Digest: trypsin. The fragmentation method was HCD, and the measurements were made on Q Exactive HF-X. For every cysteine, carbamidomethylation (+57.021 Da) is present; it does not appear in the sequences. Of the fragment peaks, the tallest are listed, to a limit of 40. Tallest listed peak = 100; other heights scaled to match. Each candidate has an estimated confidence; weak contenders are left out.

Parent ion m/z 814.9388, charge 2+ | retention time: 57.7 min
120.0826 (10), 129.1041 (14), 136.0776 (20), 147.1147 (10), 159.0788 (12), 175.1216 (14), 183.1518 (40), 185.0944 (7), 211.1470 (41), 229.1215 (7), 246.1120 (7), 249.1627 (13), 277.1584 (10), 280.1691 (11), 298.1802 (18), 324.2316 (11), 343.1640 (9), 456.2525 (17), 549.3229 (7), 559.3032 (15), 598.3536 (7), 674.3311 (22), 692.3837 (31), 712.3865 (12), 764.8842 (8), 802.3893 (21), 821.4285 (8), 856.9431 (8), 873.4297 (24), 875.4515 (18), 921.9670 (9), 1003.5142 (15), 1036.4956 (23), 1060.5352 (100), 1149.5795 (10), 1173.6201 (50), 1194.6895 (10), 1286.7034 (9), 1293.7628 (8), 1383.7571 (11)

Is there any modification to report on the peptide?
Modifications to report: none.

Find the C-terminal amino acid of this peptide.
Arginine [R].

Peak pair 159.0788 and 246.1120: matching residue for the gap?
The residue matching the gap of 87.0332 is serine (S), residue mass 87.0320.

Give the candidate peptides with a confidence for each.
SASPIIGQYYNFLR [confident]

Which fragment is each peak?
175.1216 y1; 549.3229 y4; 712.3865 y5; 875.4515 y6; 1003.5142 y7; 1060.5352 y8; 1173.6201 y9; 1286.7034 y10; 1383.7571 y11; 692.3837 y11 2+; 159.0788 b2; 246.1120 b3; 343.1640 b4; 456.2525 b5; 183.1518 internal-PI-CO; 185.0944 internal-SP; 211.1470 internal-PI; 280.1691 internal-SPI-H2O; 298.1802 internal-SPI; 324.2316 internal-PII; 120.0826 imm F; 136.0776 imm Y

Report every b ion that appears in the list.
b2, b3, b4 and b5.

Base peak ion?
m/z 1060.5352 represents y8, namely the last 8 residues (GQYYNFLR), charge 1+.

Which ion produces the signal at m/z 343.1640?
The m/z 343.1640 peak is b4, meaning the first 4 residues (SASP), charge 1+.